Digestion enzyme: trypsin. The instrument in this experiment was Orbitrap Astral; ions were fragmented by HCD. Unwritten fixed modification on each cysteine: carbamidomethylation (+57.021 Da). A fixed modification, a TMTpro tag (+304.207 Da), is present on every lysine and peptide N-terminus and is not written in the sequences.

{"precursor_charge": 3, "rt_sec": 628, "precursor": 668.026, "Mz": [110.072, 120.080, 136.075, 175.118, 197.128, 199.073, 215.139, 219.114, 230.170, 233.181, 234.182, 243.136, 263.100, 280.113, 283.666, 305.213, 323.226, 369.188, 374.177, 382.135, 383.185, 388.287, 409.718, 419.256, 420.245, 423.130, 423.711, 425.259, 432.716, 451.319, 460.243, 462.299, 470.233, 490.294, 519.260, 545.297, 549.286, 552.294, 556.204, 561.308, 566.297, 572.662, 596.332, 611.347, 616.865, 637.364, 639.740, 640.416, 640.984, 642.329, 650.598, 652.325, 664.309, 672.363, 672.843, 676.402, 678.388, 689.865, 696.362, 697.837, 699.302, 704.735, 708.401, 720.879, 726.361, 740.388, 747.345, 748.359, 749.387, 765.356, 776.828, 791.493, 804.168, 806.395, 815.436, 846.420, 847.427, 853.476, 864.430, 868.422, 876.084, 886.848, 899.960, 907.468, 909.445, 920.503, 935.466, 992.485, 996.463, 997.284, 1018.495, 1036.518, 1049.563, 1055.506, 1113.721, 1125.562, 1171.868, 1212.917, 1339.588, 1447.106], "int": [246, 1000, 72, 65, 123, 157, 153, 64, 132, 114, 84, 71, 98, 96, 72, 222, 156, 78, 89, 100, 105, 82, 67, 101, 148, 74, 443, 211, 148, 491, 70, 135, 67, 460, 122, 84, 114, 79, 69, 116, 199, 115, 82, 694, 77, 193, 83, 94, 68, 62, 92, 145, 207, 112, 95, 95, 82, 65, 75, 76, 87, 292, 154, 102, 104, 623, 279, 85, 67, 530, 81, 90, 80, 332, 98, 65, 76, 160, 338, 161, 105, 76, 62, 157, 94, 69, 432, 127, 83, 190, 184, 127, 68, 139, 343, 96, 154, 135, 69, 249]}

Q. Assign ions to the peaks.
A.
451.319	y1+ +K
611.347	y2+ +C
740.388	y3+ +E
853.476	y4+ +L
420.245	b1+ +D
549.286	b2+ +E
664.309	b3+ +D
765.356	b4+ +T
864.430	b5+ +V
935.466	b6+ +A
1036.518	b7+ +T
561.308	y7-NH3++
747.345	b4-H2O+
846.420	b5-H2O+
1018.495	b7-H2O+
907.468	a6+
305.213	whole tag

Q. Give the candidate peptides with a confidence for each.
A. DEDTVATLLECK
Assignment confidence: high, 99%
Close rivals: none close